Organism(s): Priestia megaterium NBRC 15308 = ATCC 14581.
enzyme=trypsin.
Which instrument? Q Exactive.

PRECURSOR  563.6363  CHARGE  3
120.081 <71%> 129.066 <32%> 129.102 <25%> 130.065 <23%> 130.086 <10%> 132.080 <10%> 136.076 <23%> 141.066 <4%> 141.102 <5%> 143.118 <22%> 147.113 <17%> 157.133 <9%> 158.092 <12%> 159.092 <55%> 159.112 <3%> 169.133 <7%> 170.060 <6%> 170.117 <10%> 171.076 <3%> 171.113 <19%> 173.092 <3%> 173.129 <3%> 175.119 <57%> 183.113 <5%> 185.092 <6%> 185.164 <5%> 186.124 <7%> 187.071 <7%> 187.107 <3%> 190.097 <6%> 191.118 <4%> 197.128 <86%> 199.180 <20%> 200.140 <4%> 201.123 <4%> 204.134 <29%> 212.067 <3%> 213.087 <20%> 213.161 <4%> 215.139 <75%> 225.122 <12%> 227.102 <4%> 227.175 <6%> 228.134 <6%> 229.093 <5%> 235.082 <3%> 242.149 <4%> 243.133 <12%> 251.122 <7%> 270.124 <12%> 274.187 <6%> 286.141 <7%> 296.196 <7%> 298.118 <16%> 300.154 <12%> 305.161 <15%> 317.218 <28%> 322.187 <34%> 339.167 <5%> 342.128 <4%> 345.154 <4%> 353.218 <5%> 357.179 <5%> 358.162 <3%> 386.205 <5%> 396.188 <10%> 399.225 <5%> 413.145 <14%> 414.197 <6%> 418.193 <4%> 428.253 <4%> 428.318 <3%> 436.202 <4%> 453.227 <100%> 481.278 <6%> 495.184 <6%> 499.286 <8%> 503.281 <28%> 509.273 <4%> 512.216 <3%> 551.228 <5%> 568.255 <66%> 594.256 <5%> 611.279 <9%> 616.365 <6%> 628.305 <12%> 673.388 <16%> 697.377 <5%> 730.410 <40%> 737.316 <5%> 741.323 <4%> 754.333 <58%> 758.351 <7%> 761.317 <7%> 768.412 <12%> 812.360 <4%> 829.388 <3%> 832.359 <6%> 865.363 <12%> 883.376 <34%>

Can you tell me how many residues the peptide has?
Residues: 17.

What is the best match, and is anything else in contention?
NNQTAVFALGGLGEIGK (confidence 99%)

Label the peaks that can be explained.
120.081 -> Imm-F, 129.102 -> y1-H2O+, 130.086 -> y1-NH3+, 147.113 -> y1+, 159.112 -> y3++, 186.124 -> y2-H2O+, 187.107 -> y2-NH3+, 204.134 -> y2+, 212.067 -> b2-NH3+, 228.134 -> int(LGG), 229.093 -> b2+, 242.149 -> int(ALG), 300.154 -> int(LGE), 317.218 -> y3+, 357.179 -> int(GLGE), 428.253 -> y4-H2O+, 503.281 -> y5+, 611.279 -> b6-NH3+, 616.365 -> y6+, 628.305 -> b6+, 673.388 -> y7+, 730.410 -> y8+, 758.351 -> b7-NH3+, 829.388 -> b8-NH3+

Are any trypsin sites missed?
Missed cleavages: none.

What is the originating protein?
Ribonuclease J (rnjA, A0A0B6AD46), residues 6 to 22.

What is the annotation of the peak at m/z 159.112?
What appears at m/z 159.112 is y3++, namely the last 3 residues (IGK), charge 2+.

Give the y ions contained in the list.
y1, y2, y3, y5, y6, y7 and y8.